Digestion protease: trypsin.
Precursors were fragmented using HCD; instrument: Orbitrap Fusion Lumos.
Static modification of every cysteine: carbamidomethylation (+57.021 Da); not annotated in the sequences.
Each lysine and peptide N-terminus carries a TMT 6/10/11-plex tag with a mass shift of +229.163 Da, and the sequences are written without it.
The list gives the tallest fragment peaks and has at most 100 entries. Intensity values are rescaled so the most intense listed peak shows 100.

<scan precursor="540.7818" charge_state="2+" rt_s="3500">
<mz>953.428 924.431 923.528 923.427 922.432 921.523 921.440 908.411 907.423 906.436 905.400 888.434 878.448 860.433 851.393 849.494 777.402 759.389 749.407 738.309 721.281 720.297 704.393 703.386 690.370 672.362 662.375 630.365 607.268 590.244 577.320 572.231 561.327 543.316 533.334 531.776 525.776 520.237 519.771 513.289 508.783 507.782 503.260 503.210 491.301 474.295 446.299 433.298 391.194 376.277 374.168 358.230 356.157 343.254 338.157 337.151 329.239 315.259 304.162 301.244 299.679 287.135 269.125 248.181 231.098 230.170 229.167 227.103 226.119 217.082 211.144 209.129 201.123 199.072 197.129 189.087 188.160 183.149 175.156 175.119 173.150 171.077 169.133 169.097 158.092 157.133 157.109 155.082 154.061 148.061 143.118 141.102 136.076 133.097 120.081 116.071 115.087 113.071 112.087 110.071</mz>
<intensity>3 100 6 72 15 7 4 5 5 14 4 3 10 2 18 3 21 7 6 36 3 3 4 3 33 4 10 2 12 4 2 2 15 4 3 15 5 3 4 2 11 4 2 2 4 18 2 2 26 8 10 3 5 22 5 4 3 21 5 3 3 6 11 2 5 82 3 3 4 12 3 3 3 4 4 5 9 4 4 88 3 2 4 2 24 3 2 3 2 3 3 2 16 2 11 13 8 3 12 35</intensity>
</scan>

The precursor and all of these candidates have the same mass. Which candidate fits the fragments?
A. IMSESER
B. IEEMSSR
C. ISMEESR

Answer A: IMSESER. b and y ions matched: 12 for A, 4 for B and 8 for C.

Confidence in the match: high, 99%
Assigned peaks: y1 (175.12); cleaved tag (230.17); y6 (738.31); b4 (690.37); y3 (391.19); y1-NH3 (158.09); b1 (343.25); b5 (777.40); a1 (315.26); b2 (474.30); b3 (561.33); precursor-H2O(2+) (531.78); b6 (906.44); y5 (607.27); imm(R-NH3) (112.09); a4 (662.38); a6 (878.45); y3-NH3 (374.17); b5-H2O (759.39); y2-NH3 (287.14); a5 (749.41); y2 (304.16); b3-H2O (543.32); y5-NH3 (590.24); b4-H2O (672.36); y4 (520.24); a3 (533.33); y6-NH3 (721.28); b6-H2O (888.43); y6-H2O (720.30); y1-H2O (157.11); a2 (446.30); y4-NH3 (503.21)